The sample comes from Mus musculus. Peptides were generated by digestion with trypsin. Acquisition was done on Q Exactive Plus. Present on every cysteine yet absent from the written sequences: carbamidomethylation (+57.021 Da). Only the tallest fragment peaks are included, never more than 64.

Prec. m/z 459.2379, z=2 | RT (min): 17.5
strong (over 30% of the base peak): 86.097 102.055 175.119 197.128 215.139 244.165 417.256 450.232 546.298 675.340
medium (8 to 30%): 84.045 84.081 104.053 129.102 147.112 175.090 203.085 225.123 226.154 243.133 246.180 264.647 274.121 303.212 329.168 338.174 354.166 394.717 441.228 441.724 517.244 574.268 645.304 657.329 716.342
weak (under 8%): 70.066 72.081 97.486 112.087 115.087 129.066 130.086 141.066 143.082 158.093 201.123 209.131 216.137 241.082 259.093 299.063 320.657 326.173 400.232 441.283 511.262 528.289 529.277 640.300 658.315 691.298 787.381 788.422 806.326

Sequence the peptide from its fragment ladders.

The precursor sits at m/z 459.2379 with charge 2+, so the neutral mass is 916.461 Da.

Beginning at water plus a proton (19.018), read the y ions from the C-terminus:
y1 175.119: +156.101 = R
y2 303.212: +128.093 = K
y3 417.256: +114.044 = N
y4 546.298: +129.042 = E
y5 675.340: +129.042 = E
y6 788.422: +113.082 = L/I
Delta (MH+ - last y): 129.05 = E

Result: ELEENKR, 916.461 Da (calculated). The steps do not tell L from I, so the letters chosen there are not shown by the ladders.

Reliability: 0.99
Marked peaks:
m/z 175.119: y1 +R
m/z 303.212: y2 +K
m/z 417.256: y3 +N
m/z 546.298: y4 +E
m/z 675.340: y5 +E
m/z 338.174: y5^2
m/z 788.422: y6 +L
m/z 394.717: y6^2
m/z 243.133: b2 +EL
m/z 158.093: y1-NH3
m/z 400.232: y3-NH3
m/z 528.289: y4-H2O
m/z 264.647: y4-H2O^2
m/z 657.329: y5-H2O
m/z 658.315: y5-NH3
m/z 329.168: y5-H2O^2
m/z 225.123: b2-H2O
m/z 354.166: b3-H2O
m/z 102.055: a1
m/z 215.139: a2
m/z 450.232: p-H2O^2
m/z 241.082: internal EE-H2O
m/z 259.093: internal EE
m/z 84.045: imm E-H2O
m/z 84.081: imm K-NH3
m/z 86.097: imm L/I
m/z 112.087: imm R-NH3